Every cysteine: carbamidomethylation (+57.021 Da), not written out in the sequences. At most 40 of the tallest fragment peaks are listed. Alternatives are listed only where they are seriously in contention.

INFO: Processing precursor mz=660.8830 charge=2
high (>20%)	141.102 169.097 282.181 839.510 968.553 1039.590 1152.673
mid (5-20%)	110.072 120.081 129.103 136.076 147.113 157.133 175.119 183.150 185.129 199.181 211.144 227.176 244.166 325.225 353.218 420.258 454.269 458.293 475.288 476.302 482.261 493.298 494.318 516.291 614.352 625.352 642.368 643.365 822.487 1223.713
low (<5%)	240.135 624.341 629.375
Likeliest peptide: PALAEPLIQNVR
Estimated confidence: very strong
Close rivals: none
PTMs: none; Theoretical neutral mass: 1319.7561 Da; Mass error: -3.5 ppm; Intensity explained: 73%; Species: Homo sapiens
Fragment assignments: y7 (839.51); b2 (169.10); b3 (282.18); y9 (1039.59); a2 (141.10); y8 (968.55); y10 (1152.67); int LI (227.18); b4 (353.22); int LI-CO (199.18); y1 (175.12); int AL (185.13); y11 (1223.71); int PL (211.14); int PL-CO (183.15); y4 (516.29); b5 (482.26); y7++ (420.26); a5 (454.27); a4 (325.23); int AL-CO (157.13); y7-NH3 (822.49); y5 (629.38)

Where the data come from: Taxon: Homo sapiens. Experimental condition: material: liver tissue; method: LC-MS/MS, Q Exactive HF. Precursors were fragmented using HCD.